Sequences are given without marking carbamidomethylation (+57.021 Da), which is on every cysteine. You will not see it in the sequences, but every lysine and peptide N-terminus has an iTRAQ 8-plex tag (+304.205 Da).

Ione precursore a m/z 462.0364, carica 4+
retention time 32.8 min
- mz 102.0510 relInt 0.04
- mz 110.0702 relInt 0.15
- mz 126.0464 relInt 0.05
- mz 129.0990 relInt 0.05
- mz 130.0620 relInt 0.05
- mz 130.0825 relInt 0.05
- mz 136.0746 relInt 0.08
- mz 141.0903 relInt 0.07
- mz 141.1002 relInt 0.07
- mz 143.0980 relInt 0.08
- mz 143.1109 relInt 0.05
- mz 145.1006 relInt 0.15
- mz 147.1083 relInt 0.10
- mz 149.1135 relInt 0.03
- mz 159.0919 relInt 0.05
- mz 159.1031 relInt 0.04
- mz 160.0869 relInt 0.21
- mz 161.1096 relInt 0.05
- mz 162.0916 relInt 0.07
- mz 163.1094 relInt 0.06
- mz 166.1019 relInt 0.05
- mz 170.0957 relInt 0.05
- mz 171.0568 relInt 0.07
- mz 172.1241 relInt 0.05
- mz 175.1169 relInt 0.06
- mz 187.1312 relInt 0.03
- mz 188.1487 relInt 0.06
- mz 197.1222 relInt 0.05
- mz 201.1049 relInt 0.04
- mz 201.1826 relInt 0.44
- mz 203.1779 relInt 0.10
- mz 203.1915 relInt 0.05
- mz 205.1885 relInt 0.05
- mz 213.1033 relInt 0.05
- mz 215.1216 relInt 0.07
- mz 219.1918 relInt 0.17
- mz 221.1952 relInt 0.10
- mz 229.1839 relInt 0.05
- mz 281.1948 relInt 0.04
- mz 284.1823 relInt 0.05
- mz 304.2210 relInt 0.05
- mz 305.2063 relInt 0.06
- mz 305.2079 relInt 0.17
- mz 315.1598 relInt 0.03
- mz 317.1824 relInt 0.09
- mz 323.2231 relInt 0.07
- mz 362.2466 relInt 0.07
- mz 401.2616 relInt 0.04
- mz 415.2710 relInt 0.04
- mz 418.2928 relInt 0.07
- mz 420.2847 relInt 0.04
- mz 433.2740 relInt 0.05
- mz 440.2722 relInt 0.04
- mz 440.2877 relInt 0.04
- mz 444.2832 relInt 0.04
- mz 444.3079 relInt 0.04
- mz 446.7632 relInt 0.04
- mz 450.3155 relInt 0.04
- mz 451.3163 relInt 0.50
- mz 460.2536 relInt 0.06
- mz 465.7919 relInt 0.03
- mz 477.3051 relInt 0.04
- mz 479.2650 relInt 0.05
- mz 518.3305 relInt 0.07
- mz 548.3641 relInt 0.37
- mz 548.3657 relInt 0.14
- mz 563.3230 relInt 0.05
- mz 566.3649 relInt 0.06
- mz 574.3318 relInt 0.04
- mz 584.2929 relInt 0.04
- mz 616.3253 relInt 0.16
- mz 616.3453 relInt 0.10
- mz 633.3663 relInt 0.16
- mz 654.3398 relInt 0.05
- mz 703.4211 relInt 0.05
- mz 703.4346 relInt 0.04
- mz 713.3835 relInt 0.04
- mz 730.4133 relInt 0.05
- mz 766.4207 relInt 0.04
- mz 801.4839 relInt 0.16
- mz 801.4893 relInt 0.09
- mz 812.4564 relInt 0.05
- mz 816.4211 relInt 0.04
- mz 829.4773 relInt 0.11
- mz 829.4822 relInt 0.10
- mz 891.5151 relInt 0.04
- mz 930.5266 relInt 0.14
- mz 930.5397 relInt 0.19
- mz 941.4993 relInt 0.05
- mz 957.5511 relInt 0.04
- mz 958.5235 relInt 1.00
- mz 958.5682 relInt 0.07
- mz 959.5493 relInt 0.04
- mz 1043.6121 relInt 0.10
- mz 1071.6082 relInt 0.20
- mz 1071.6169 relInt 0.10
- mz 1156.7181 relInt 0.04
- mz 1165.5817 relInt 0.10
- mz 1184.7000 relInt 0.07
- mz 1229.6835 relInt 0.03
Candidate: GRDPVEILIPK
Conf.: 0.99
Not ruled out: none in contention
Elemental formula: C70[13C]14H145N21[15N]2O22
Precursor error: -9.7 ppm
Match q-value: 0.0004
Observed mass: 1844.116 Da
Assigned peaks:
451.3163	y_1
548.3657	y_2
444.3079	y_5^2
518.3305	b_2
633.3663	b_3
317.1824	b_3^2
730.4133	b_4
829.4822	b_5
958.5235	b_6
1071.6082	b_7
1184.7000	b_8
616.3453	b_3-NH3
713.3835	b_4-NH3
812.4564	b_5-NH3
941.4993	b_6-NH3
801.4839	a_5
930.5266	a_6
1043.6121	a_7

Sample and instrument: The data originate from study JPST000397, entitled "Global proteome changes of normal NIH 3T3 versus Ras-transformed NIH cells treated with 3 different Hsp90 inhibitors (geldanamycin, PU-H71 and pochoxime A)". The sample comes from Mus musculus. Recorded for this sample: material: cultured fibroblast cells; time: 24 h treatment; medium: DMEM with 10% fetal bovine serum; mixed in run: normal NIH-3T3 and Ras-transformed NIH-3T3 cells treated with vehicle (DMSO), geldanamycin, PU-H71 or pochoxime A. Proteolysis was carried out with trypsin. Instrument for these spectra: TripleTOF 5600.